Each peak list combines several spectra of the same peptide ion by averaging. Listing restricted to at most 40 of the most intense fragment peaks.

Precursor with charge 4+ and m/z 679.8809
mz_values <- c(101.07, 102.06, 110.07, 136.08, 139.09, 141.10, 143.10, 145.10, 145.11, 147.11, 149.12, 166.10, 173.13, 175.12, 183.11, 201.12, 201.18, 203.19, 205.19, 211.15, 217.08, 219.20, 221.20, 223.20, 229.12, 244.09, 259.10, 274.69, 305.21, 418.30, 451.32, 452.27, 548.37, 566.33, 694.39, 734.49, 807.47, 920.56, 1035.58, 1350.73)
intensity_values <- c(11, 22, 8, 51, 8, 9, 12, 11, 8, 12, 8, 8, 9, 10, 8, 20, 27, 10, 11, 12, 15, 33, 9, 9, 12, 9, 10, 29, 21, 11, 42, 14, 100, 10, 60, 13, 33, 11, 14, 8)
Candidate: (itraq8)-FGGQILDTVDIENYISVPK(itraq8), probability 0.99
Share of listed intensity explained: 66% | Bond coverage: 8 of 18 | Source protein: Alkyl hydroperoxide reductase subunit F (ahpF, P35340) | Organism: Escherichia coli
Interpreted peaks: 101.07 is immonium Q, 102.06 is immonium E, 136.08 is immonium Y, 173.13 is internal TV-CO, 183.11 is internal TV-H2O, 201.12 is internal TV, 217.08 is internal DT, 229.12 is internal LD, 244.09 is internal EN, 274.69 is y2++, 305.21 is intact tag, 451.32 is y1, 548.37 is y2, 566.33 is b3, 694.39 is b4, 807.47 is b5, 920.56 is b6, 1035.58 is b7, 1350.73 is b10

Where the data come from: Species of origin: Escherichia coli. Note that fragmentation was by HCD.